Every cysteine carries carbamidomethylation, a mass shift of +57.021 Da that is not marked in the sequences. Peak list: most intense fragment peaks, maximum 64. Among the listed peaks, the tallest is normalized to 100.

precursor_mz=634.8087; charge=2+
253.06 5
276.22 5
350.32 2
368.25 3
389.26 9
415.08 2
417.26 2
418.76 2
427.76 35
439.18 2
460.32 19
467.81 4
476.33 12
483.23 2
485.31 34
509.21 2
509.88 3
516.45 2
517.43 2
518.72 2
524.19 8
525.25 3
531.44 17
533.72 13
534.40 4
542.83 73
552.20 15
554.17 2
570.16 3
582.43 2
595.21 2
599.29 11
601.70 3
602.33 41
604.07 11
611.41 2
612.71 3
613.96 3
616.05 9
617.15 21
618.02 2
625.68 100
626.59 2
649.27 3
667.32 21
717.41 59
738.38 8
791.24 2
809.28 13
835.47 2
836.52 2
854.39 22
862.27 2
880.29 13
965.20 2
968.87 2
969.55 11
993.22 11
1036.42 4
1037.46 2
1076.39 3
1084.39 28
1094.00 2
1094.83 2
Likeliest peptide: AIDDHDAAAITR
Confidence: confident, 99%
Runners-up: none
Modified residues: none
Formula: C52H85N17O20
Monoisotopic mass: 1267.6157 Da
Precursor mass error: -10.1 ppm
Bond coverage: 10 of 11
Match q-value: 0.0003
From protein: Os08g0562500 protein (Os08g0562500, Q6YYV8)
Location: 339-350
Observed mass: 1267.603 Da
Fragment assignments: 276.22 y2; 389.26 y3; 460.32 y4; 531.44 y5; 602.33 y6; 717.41 y7; 854.39 y8; 427.76 y8^2; 969.55 y9; 485.31 y9^2; 1084.39 y10; 542.83 y10^2; 599.29 y11^2; 552.20 b5; 667.32 b6; 738.38 b7; 809.28 b8; 880.29 b9; 993.22 b10; 476.33 y9-H2O^2; 533.72 y10-H2O^2; 649.27 b6-H2O; 791.24 b8-H2O; 862.27 b9-H2O; 1076.39 b11-H2O; 524.19 a5; 625.68 p-H2O^2

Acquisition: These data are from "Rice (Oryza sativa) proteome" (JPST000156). The sample was sourced from Oryza sativa. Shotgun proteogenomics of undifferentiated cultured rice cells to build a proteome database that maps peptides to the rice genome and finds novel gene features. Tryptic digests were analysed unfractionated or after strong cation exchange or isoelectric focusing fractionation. Conditions of this sample: material: undifferentiated cultured cells; extract: tryptic digest; fraction: IEF fraction 1. enzyme=trypsin. The spectra were recorded on LTQ Orbitrap. The fragment scans are low resolution (about ±0.5 m/z).